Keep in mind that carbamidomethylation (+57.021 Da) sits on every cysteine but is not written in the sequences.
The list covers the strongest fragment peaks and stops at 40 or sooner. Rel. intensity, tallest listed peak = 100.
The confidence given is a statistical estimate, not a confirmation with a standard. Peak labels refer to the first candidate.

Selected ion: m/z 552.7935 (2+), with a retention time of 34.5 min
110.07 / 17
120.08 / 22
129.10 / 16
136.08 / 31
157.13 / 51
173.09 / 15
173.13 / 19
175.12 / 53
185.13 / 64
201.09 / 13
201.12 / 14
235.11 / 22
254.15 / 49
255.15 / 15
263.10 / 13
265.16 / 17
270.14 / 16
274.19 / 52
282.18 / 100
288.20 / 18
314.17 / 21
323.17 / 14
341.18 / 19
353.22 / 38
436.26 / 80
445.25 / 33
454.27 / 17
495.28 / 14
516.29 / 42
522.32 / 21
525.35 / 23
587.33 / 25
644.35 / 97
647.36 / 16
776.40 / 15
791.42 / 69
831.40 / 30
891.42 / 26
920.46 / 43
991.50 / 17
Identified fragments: 120.08 imm. F; 157.13 a2; 173.09 AE-CO internal; 175.12 y1; 185.13 b2; 201.09 AE internal; 314.17 b3; 445.25 y4; 516.29 y5; 587.33 y6; 644.35 y7; 791.42 y8; 920.46 y9; 991.50 y10
Top hit: LAEFGAAGVNR
Confidence: firm
PTMs: none
Calculated monoisotopic mass: 1103.5724 Da
Bonds covered: 8 of 10
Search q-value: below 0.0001
Protein: Radical S-adenosyl methionine domain-containing protein 1, mitochondrial (RSAD1, Q9HA92)
Protein positions: 142-152
Protein's organism: Homo sapiens
Order not shown by the fragments: G8-N10

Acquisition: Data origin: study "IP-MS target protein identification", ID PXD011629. Monoclonal antibodies were used to immunoprecipitate their target proteins from cell culture extracts, maize or zebrafish tissue lysates. The specific bands, identified by comparison with a negative antibody control on SDS-PAGE and Western blot, were excised and analysed by LC-MS/MS to identify the antigen. The sample: material: SDS-PAGE gel band of immunoprecipitate; treatment: immunoprecipitation with monoclonal antibody; extract: antibody pull-down, in-gel digest. Digestion of the proteins employed trypsin. The experiment used HCD for fragmentation.